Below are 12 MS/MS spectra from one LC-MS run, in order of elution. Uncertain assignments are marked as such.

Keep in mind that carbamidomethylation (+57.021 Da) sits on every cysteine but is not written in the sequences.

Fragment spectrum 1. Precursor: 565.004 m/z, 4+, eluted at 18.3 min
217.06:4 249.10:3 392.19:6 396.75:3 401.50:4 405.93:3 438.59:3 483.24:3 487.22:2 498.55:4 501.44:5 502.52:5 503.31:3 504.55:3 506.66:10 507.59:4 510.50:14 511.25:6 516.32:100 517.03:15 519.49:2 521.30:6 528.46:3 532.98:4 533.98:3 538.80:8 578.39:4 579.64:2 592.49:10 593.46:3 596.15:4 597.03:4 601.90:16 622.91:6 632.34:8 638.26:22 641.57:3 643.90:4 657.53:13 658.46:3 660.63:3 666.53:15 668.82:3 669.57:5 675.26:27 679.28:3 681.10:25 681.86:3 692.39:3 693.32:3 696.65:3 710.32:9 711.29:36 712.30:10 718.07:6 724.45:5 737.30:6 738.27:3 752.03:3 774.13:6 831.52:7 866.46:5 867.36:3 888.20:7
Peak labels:
217.06 b2
392.19 y4
483.24 b4
516.32 y14+++
521.30 y5
592.49 y16+++
596.15 b5
601.90 y11++
638.26 y17+++
657.53 y12-H2O++
666.53 y12++ or b17+++
681.10 y18+++
711.29 b6
712.30 b6 iso1
737.30 y7
738.27 y7 iso1
866.46 y8
867.36 y8 iso1
Rank 1: SEEHIDSKEHAKESEEMGGK
How sure: almost certain, 99%
Not ruled out: none
Chemical formula: C91H145N27O38S | Theoretical neutral mass: 2255.9965 Da | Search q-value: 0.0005 | Source protein: Microtubule-associated protein 2 (Map2, P20357) | Observed mass: 2255.987 Da

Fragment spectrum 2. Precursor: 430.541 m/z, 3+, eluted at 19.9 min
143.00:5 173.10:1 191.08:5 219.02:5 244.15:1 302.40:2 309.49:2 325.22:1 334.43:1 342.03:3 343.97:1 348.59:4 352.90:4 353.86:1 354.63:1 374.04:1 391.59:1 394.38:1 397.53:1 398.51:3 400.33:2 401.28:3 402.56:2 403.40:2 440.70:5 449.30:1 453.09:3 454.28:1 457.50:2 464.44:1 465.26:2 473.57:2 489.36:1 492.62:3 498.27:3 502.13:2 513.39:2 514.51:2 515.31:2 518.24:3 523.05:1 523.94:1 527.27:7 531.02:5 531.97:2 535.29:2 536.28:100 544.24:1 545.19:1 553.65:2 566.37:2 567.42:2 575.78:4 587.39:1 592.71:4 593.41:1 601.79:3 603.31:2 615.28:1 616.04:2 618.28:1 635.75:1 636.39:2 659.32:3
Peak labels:
191.08 a2
219.02 b2
401.28 y4-NH3
498.27 y5-NH3
536.28 y11++
601.79 y12++
659.32 y7
Rank 1: SMSSTHGSPSALK
How sure: almost certain, 99%
Not ruled out: none
Chemical formula: C52H88N16O20S | Theoretical neutral mass: 1288.6082 Da | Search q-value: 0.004 | Source protein: Centrosomal protein 170 (Cep170, A0A0A6YXK7) | Observed mass: 1288.601 Da

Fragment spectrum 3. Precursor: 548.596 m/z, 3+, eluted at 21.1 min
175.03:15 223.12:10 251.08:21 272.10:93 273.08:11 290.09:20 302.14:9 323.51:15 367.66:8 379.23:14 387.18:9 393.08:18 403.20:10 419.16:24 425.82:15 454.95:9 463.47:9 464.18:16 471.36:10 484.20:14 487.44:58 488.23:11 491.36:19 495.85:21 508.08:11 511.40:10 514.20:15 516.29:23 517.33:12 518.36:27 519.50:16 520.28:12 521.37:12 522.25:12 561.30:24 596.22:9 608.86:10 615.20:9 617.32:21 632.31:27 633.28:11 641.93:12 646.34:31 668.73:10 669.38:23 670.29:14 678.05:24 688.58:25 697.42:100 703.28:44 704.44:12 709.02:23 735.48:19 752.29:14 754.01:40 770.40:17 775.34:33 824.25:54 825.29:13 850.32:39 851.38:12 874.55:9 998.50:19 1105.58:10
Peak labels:
175.03 y1
223.12 a2
251.08 b2
272.10 y2-H2O
290.09 y2
419.16 y3
596.22 b5
617.32 y11++
646.34 y5
668.73 b12-H2O++
678.05 b12++
697.42 y12++
735.48 b13++
752.29 b7-H2O
754.01 y13++
770.40 b7
775.34 y6
874.55 y7
998.50 b9
1105.58 y10
Rank 1: HLCQGSSVEVKEDR
How sure: almost certain, 99%
Not ruled out: none
Chemical formula: C66H110N22O25S | Theoretical neutral mass: 1642.7733 Da | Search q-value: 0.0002 | Observed mass: 1642.766 Da

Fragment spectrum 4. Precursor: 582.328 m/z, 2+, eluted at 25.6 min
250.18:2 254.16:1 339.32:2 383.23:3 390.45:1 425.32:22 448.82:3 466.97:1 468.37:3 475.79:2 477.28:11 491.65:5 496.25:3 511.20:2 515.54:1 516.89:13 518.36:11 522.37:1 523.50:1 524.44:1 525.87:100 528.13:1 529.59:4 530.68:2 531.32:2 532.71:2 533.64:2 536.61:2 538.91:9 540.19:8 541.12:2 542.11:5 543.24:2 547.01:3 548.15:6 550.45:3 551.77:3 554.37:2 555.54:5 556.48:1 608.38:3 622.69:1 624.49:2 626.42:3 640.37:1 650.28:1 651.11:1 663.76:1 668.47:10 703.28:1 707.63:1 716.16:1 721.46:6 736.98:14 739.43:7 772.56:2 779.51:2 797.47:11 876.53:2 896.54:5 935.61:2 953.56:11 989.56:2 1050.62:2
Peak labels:
425.32 y3
448.82 y7++
477.28 y8++
496.25 b5
516.89 y9-H2O++
525.87 y9++
540.19 y4
541.12 y4 iso1
668.47 y5
721.46 b7-H2O
739.43 b7
797.47 y6
896.54 y7
953.56 y8
989.56 b9
1050.62 y9
Rank 1: IPGVEKDHLR
How sure: almost certain, 99%
Not ruled out: none
Chemical formula: C51H86N16O15 | Theoretical neutral mass: 1162.6459 Da | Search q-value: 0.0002 | Source protein: Palmitoyl thioesterase CPT1C (Cpt1c, Q8BGD5) | Observed mass: 1162.641 Da

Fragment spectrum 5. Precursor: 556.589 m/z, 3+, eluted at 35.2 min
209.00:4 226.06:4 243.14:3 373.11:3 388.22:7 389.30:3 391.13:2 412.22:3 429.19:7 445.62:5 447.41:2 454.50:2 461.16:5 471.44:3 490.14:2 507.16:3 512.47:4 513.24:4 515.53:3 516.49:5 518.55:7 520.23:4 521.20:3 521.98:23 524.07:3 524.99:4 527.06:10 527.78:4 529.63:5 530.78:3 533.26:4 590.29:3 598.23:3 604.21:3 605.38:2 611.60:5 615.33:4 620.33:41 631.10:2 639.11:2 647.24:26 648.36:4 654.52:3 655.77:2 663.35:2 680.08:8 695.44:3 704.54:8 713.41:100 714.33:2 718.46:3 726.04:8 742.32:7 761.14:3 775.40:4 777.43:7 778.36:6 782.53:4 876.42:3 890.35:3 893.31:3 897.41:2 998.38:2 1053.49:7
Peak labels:
243.14 b2
388.22 y7++
429.19 b3
461.16 y4
527.06 y9++
590.29 y5
598.23 b4-NH3
604.21 b9++
615.33 b4
620.33 y10++
647.24 y6
648.36 y6 iso1
704.54 y11-H2O++ or b11-NH3++
713.41 y11++
775.40 y7
777.43 y12++
890.35 y8
893.31 b6
1053.49 y9
Rank 1: NKWWYDKGECGPK
How sure: almost certain, 99%
Not ruled out: none
Chemical formula: C76H106N20O21S | Theoretical neutral mass: 1666.7562 Da | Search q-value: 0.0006 | Observed mass: 1666.745 Da

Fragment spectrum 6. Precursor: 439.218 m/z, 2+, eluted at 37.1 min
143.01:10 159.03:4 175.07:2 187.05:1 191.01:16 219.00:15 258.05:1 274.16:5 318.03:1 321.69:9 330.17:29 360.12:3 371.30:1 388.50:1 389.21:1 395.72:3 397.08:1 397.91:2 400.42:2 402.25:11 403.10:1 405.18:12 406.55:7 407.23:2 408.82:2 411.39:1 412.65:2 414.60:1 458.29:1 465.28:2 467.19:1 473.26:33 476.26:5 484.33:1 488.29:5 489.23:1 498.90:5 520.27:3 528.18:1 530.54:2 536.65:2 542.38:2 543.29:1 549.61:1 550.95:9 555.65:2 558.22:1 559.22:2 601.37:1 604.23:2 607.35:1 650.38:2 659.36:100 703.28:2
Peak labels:
159.03 Imm-W
175.07 y1
191.01 a2
219.00 b2
274.16 y2
330.17 y5++
395.72 y6++
402.25 y3
403.10 y3 iso1
405.18 b3
473.26 y4
476.26 b4
659.36 y5
703.28 b6
Rank 1: SMWAQVR
How sure: almost certain, 98%
Not ruled out: none
Chemical formula: C38H60N12O10S | Theoretical neutral mass: 876.4276 Da | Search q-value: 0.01 | Observed mass: 876.421 Da

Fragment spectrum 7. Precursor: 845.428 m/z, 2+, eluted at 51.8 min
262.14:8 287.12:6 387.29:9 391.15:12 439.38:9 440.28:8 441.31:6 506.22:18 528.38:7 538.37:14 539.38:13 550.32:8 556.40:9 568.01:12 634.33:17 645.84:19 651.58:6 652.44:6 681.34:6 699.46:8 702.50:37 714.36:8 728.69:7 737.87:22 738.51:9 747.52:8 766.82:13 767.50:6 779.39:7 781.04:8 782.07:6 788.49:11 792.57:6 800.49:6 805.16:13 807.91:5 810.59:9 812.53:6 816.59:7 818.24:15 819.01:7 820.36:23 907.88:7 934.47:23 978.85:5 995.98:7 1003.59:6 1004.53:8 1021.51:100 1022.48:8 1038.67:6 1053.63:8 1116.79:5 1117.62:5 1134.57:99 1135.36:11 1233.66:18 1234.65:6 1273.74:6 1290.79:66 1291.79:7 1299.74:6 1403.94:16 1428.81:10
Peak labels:
262.14 y2
287.12 b3
391.15 y3
439.38 b5-H2O
506.22 y4
528.38 a6
538.37 b6-H2O
556.40 b6
568.01 y9++
634.33 y5
645.84 y11++
702.50 y12++
737.87 y13++
779.39 y14-H2O++
788.49 y14++
820.36 y6
934.47 y7
1003.59 y8-H2O
1004.53 y8-NH3
1021.51 y8
1022.48 y8 iso1
1038.67 b10-H2O
1134.57 y9
1233.66 y10
1234.65 y10 iso1
1273.74 y11-NH3
1290.79 y11
1291.79 y11 iso1
1299.74 b12
1403.94 y12
1428.81 b13
Rank 1: NTALGVISNWKDESR
How sure: almost certain, 99%
Not ruled out: none
Chemical formula: C72H116N22O25 | Theoretical neutral mass: 1688.8482 Da | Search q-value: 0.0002 | Observed mass: 1688.841 Da

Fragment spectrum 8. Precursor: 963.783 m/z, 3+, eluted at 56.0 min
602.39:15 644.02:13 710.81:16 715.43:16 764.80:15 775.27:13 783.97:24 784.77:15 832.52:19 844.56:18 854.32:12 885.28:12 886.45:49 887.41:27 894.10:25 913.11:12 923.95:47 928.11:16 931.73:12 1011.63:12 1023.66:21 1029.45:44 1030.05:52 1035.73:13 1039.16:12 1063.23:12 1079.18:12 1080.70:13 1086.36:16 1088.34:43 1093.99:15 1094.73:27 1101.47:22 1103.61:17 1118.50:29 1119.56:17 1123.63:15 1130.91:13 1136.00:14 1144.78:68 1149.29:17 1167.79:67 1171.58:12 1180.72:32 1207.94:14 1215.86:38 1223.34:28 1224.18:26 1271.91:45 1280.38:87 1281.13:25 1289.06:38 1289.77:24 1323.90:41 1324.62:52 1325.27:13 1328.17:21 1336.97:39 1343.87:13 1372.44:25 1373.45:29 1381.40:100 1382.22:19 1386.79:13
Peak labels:
602.39 y6
715.43 y7
783.97 b13++
832.52 b7
844.56 y8
886.45 y15++
894.10 b15++
1023.66 b17++
1029.45 y18++
1088.34 b18++
1093.99 y19++
1101.47 b10-NH3
1103.61 y10
1118.50 b10
1119.56 b10 iso1
1144.78 b19++
1167.79 y20++
1215.86 b21++
1280.38 b22++
1289.06 y22++
1323.90 y23++ or y12
1336.97 b23++
1372.44 b24++ or y24-H2O++
1381.40 y24++
Rank 1: KNANQFEGNDRYEGYCVELAAEIAK
How sure: almost certain, 99%
Not ruled out: none
Chemical formula: C124H189N35O43S | Theoretical neutral mass: 2888.3399 Da | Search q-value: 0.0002 | Observed mass: 2888.327 Da

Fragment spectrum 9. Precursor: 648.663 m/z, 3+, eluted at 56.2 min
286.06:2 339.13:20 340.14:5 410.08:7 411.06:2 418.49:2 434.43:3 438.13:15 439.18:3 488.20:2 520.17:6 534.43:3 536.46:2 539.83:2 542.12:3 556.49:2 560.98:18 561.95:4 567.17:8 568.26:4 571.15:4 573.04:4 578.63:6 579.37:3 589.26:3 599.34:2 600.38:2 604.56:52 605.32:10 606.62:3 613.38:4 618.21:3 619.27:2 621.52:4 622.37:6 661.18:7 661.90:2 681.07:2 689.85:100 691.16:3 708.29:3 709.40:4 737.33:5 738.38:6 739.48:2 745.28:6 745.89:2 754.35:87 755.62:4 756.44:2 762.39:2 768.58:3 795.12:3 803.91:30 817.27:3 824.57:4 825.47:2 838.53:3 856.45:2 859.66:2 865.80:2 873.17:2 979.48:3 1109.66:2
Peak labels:
339.13 b3
438.13 b4
439.18 b4 iso1
560.98 y10++
567.17 b5
568.26 b5 iso1
604.56 y11++
689.85 y13++
708.29 y6
737.33 b7
754.35 y14++
803.91 y15++
Rank 1: (-17.03)-QVQVEGLSGNIKFDQNGK
How sure: almost certain, 99%
Not ruled out: none
Chemical formula: C84H134N24O29 | Theoretical neutral mass: 1942.9749 Da | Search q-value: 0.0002 | Observed mass: 1942.967 Da

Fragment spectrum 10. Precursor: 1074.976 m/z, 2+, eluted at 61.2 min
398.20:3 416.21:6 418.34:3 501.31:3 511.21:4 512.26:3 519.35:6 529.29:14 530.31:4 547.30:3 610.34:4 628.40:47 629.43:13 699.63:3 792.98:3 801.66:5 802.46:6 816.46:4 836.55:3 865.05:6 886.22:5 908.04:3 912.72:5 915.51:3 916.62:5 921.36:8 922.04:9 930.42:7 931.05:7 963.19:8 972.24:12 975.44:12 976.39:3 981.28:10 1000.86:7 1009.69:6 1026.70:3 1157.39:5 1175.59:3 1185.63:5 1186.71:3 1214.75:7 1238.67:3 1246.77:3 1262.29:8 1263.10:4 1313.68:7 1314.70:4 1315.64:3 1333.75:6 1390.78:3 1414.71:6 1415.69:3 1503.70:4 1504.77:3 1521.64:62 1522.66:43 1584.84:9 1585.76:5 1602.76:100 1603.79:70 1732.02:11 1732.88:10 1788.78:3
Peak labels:
416.21 b4-H2O
418.34 y5
519.35 a5
529.29 b5-H2O
547.30 b5
610.34 y7-H2O
628.40 y7
629.43 y7 iso1
816.46 y9
921.36 b18-H2O++
981.28 b19++
1214.75 y13
1503.70 b14-H2O
1504.77 b14-H2O iso1
1521.64 b14
1522.66 b14 iso1
1584.84 y16-H2O
1585.76 y16-H2O iso1
1602.76 y16
1603.79 y16 iso1
1788.78 b17
Rank 1: SMQSIPCMSHSSGMPLGATGL
How sure: almost certain, 99%
Not ruled out: none
Chemical formula: C87H145N25O30S4 | Theoretical neutral mass: 2147.9472 Da | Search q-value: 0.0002 | Observed mass: 2147.937 Da

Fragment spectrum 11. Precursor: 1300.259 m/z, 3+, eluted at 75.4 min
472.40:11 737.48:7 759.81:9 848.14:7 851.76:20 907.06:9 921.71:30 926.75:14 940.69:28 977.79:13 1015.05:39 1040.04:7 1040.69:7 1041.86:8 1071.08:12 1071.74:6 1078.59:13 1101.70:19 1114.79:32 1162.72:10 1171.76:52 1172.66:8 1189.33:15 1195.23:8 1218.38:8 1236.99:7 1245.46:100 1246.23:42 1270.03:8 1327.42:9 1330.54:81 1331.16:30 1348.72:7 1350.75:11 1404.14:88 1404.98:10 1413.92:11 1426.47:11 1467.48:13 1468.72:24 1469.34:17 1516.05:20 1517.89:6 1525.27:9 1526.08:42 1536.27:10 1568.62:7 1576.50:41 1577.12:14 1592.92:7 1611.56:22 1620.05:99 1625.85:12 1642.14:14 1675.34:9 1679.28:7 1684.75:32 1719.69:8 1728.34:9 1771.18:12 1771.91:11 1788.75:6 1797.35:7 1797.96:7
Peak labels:
472.40 y4
848.14 y15++
921.71 y16++
1071.08 y18++
1114.79 y19++
1162.72 y20-H2O++
1171.76 y20++
1245.46 y21++
1330.54 y23++
1348.72 y11-H2O
1404.14 y24++
1525.27 y26++
1577.12 b28++
1771.18 y31++ or b31++
Rank 1: ETQSSESTNEFGIFNSLWFSLGAFMRQGCDISPR
How sure: highly likely, 90%
Not ruled out: none
Chemical formula: C170H252N46O56S2 | Theoretical neutral mass: 3897.7727 Da | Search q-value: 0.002 | Source protein: Glutamate receptor (Gria2, Q4LG64) | Observed mass: 3897.755 Da

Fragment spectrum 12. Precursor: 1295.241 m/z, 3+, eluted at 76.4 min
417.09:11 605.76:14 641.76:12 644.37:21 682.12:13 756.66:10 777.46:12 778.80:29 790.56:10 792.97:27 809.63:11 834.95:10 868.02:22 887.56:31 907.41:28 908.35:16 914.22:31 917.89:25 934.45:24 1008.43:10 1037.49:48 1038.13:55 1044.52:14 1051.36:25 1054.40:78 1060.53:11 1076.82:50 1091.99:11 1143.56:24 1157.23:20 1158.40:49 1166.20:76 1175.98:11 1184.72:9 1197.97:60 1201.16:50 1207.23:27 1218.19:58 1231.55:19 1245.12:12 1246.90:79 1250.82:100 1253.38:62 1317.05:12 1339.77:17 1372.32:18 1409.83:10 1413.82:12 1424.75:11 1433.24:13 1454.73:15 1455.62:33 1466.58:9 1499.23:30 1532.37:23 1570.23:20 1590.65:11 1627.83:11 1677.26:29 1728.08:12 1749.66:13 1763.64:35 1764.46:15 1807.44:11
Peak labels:
790.56 y14++
907.41 y16++
1060.53 y9
1231.55 y21++
1253.38 b11
1409.83 y12
1466.58 y13
1763.64 b31++
Rank 1: DQTTSDQSNEFGIFNSLWFSLGAFMQQGCDISPR
How sure: about even, 60%
Not ruled out: anything else (about even, 40%)
Observed mass: 3882.701 Da

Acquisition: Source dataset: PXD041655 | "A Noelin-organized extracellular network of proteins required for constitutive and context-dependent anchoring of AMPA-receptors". Species in the dataset: Mus musculus and Rattus norvegicus. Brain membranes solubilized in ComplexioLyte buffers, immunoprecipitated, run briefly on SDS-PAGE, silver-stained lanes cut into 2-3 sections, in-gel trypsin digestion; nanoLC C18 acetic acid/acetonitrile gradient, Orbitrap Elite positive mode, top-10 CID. The proteins had been digested by trypsin. Ion dissociation was performed by CID. Fragment masses are of low resolution, good to about 0.5 m/z.